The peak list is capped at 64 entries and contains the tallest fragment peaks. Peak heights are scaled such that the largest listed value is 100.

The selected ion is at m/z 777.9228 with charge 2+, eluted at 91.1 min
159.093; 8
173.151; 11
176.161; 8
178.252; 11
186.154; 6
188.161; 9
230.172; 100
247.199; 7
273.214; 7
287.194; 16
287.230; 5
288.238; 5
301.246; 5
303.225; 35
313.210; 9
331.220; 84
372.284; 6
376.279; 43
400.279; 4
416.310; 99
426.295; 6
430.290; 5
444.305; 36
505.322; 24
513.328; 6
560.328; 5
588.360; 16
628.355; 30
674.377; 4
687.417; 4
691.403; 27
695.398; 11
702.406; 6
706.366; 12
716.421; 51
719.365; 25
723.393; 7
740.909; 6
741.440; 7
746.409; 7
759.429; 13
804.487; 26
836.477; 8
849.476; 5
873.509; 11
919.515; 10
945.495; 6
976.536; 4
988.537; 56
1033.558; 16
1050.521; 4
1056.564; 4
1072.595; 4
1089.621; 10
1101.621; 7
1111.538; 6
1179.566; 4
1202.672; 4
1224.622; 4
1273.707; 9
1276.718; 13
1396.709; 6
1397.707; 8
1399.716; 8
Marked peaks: 230.172 whole tag, 416.310 a2+, 331.220 b1+, 376.279 y1+, 444.305 b2+, 303.225 a1+, 719.365 b4+, 505.322 y2+, 706.366 y3-NH3+, 836.477 y4+, 159.093 immonium W, 723.393 y3+, 426.295 b2-H2O+, 1111.538 y6+, 1224.622 y7+, 1050.521 b6+, 1179.566 b7+
Top hit: [+229.1629]-TIC[+57.0215]DIW[+31.9898]EK[+229.1629]
Probability correct: 0.85
Elemental formula: C63[13C]8H113N13[15N]2O21S | Calculated mass: 1553.8165 Da | Matched intensity: 50% | Bond coverage: 6 of 7 | Source protein: Sulfite reductase, dissimilatory-type alpha subunit (Dhaf_0252, B8G0Q1) | Location: 104-111 | Organism: Desulfitobacterium hafniense

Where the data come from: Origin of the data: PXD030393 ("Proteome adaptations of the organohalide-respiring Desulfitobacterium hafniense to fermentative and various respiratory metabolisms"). The sample analysed here came from Desulfitobacterium hafniense DCB-2. Experimental condition: strain: DCB-2; material: cells; extract: OFF-Gel peptide fraction; fraction: 02. Proteins were proteolysed with trypsin. Setup: Orbitrap Fusion Lumos, HCD.